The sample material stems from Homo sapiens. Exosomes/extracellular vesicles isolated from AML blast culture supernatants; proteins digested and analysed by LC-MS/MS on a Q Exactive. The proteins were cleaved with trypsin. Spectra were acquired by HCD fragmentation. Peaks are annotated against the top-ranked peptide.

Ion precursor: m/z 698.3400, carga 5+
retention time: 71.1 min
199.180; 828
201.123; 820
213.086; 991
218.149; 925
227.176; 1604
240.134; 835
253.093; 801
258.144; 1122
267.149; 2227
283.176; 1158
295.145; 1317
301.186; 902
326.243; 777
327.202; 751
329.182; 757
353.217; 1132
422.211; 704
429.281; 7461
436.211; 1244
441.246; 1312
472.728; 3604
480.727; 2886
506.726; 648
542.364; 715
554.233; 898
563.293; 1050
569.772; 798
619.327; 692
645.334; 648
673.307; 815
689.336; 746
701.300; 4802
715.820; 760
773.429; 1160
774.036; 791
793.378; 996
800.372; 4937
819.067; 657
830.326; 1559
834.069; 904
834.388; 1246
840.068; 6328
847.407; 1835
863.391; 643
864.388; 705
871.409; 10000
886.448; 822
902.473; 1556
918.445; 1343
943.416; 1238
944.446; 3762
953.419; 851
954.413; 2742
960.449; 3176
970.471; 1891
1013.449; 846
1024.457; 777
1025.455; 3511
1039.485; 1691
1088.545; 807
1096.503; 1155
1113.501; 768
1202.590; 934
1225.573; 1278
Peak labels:
- y4+, 429.281
- y5+ +I, 542.364
- y7+ +C[Carbamidomethyl]A, 773.429
- y8+ +E, 902.473
- y9+ +W, 1088.545
- y10+ +N, 1202.590
- y18++, 1039.485
- y19++ +N, 1096.503
- y20+++ +K, 774.036
- y22+++ +PT, 840.068
- b2+ +DH, 253.093
- b5+ +PFG, 554.233
- b6+ +F, 701.300
- b7+ +V, 800.372
- b8+ +A, 871.409
- b8++, 436.211
- b9+ +V, 970.471
- a6+, 673.307
- int. PD, 213.086
- int. PGK, 283.176
- int. PTK, 327.202
- int. PTKN, 441.246
- int. PFGFVA, 619.327
Top candidate: DHPFGFVAVPTKNPDGTMNLM[Oxidation]NWEC[Carbamidomethyl]AIPGKK
Reliability: 50%
Also possible: DHPFGFVAVPTKNPDGTM[Oxidation]NLMNWEC[Carbamidomethyl]AIPGKK - 45%
These differ only in where the modification sits.
Protein match: SUMO-conjugating enzyme UBC9 (UBE2I, P63279)
Measured neutral mass: 3486.664 Da